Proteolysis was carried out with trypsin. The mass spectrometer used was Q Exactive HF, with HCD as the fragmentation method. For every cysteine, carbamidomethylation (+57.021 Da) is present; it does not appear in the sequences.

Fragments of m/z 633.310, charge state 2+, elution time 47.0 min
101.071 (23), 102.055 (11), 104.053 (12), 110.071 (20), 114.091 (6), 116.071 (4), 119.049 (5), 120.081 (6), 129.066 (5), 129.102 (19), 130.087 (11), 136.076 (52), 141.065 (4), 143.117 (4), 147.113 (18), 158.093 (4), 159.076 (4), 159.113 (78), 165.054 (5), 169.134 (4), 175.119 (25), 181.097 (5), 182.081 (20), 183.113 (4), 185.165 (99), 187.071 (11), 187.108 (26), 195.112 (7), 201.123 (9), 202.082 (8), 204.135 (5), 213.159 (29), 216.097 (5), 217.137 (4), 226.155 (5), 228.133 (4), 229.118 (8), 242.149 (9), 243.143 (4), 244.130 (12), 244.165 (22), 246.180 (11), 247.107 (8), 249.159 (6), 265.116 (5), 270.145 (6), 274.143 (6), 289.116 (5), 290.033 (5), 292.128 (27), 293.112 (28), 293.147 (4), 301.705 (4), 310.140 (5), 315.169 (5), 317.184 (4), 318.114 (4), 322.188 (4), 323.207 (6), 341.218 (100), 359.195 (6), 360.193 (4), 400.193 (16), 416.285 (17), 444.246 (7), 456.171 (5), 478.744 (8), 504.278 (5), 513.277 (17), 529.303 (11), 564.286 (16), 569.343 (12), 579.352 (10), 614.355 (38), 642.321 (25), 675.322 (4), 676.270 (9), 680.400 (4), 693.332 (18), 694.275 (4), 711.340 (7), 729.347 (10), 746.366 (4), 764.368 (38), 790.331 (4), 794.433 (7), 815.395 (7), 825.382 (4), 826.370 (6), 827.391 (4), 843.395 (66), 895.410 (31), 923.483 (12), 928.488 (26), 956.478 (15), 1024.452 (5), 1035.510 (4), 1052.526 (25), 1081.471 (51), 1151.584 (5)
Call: RQDIESNLQY
Assignment confidence: 0.99
Alternatives: none
Chemical formula: C53H84N16O20 | Calculated mass: 1264.6048 Da | Share of listed intensity explained: 26% | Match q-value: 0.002 | Observed mass: 1264.605 Da | Order not shown by the fragments: R1-D3
Fragment matches: y1 +Y (182.081), y2 +Q (310.140), b3 +RQD (400.193), b4 +I (513.277), b5 +E (642.321), b6 +S (729.347), b7 +N (843.395), b8 +L (956.478), b8(2+) (478.744), y2-H2O (292.128), y2-NH3 (293.112), b6-H2O (711.340), b7-H2O (825.382), b7-NH3 (826.370), a7 (815.395), a8 (928.488), imm. Q (101.071), imm. E (102.055), imm. Y (136.076)